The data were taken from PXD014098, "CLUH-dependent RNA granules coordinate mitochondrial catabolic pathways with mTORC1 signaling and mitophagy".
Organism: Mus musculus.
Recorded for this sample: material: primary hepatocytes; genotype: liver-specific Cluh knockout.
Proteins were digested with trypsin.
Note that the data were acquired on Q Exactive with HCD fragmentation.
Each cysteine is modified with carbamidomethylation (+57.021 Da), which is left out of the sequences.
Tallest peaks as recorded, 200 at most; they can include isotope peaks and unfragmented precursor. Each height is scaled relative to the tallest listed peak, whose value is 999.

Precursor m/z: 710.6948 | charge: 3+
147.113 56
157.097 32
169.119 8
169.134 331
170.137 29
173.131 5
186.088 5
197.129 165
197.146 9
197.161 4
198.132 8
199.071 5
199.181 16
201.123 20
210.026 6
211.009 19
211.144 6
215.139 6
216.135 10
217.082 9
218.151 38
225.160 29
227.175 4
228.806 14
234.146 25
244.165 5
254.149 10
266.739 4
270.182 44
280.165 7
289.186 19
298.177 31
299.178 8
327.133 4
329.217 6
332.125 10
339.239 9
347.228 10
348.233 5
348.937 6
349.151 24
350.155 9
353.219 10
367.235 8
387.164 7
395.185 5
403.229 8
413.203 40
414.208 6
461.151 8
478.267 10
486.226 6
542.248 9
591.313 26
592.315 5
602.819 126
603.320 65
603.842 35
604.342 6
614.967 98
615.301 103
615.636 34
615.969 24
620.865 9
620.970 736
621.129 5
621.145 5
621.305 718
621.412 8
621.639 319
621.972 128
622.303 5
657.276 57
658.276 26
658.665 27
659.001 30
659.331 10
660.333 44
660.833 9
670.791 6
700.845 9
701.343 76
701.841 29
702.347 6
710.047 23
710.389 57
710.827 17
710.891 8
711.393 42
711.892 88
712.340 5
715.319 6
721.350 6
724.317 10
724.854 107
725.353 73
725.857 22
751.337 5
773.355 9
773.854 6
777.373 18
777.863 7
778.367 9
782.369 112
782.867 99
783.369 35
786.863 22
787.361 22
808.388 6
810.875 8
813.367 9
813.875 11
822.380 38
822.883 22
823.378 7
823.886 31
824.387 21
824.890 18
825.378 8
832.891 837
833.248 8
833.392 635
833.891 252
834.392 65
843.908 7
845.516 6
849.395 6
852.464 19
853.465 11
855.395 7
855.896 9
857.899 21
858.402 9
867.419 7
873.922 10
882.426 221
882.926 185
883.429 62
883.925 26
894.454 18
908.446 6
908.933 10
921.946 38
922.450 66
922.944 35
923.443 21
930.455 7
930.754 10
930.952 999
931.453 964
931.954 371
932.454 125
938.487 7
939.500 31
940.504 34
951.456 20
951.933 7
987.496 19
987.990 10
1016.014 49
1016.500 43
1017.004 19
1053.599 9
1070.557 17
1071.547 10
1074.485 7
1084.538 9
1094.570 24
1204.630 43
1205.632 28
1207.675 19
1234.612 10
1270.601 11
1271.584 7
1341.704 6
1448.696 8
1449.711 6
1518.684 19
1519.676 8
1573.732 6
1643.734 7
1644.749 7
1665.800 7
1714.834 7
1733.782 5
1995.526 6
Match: VGIPVTDEN[+0.9840]GTRLGESTNAAK
Confidence: 0.99
Precursor mass error: +1.2 ppm
Matched intensity: 84%
Cleavages seen: 15 of 20
Source protein: Sideroflexin-1 (Sfxn1, Q99JR1)
Organism: Mus musculus
Neutral mass: 2129.063 Da
Annotation: y1 at 147.11, y2 at 218.15, y3 at 289.19, y4 at 403.23, y6 at 591.31, y8 at 777.37, y12 at 1204.63, y12 2+ at 602.82, y13 2+ at 660.33, y14 at 1448.70, y14 2+ at 724.85, y15 2+ at 782.37, y16 2+ at 832.89, y17 2+ at 882.43, y18 2+ at 930.95, y18 3+ at 620.97, y19 2+ at 987.50, y19 3+ at 658.67, y20 2+ at 1016.01, b2 at 157.10, b3 at 270.18, b4 at 367.24, y2-NH3 at 201.12, y15-H2O 2+ at 773.36, y16-H2O 2+ at 823.89, y18-H2O 2+ at 921.95, b9-H2O at 908.45, a4 at 339.24, internal PV-CO at 169.13, internal NA at 186.09, internal PV at 197.13, internal TD-H2O at 199.07, internal IP at 211.14, internal TD at 217.08, internal PVT-H2O at 280.17, internal PVT at 298.18, internal PVTD at 413.20, internal TDEN[+0.9840] at 461.15, internal PVTDE at 542.25, internal PVTDEN[+0.9840] at 657.28, internal PV-CO isotope at 170.14, internal PV isotope at 198.13, internal PVT isotope at 299.18, internal PVTD isotope at 414.21, y6 isotope at 592.32, y12 2+ isotope at 603.32, y18 3+ isotope at 621.31, y18 3+ 2nd isotope at 621.64, y18 3+ 3rd isotope at 621.97, internal PVTDEN[+0.9840] isotope at 658.28, y19 3+ isotope at 659.00, y19 3+ 2nd isotope at 659.33, y13 2+ isotope at 660.83, y14 2+ isotope at 725.35, y14 2+ 2nd isotope at 725.86, y15-H2O 2+ isotope at 773.85, y15 2+ isotope at 782.87, y15 2+ 2nd isotope at 783.37, y16-H2O 2+ isotope at 824.39, y16-H2O 2+ 2nd isotope at 824.89, y16 2+ isotope at 833.39, y16 2+ 2nd isotope at 833.89, y16 2+ 3rd isotope at 834.39, y17 2+ isotope at 882.93, y17 2+ 2nd isotope at 883.43, y17 2+ 3rd isotope at 883.93, y18-H2O 2+ isotope at 922.45, y18-H2O 2+ 2nd isotope at 922.94, y18-H2O 2+ 3rd isotope at 923.44, y18 2+ isotope at 931.45, y18 2+ 2nd isotope at 931.95, y18 2+ 3rd isotope at 932.45, y19 2+ isotope at 987.99, y12 isotope at 1205.63, y14 isotope at 1449.71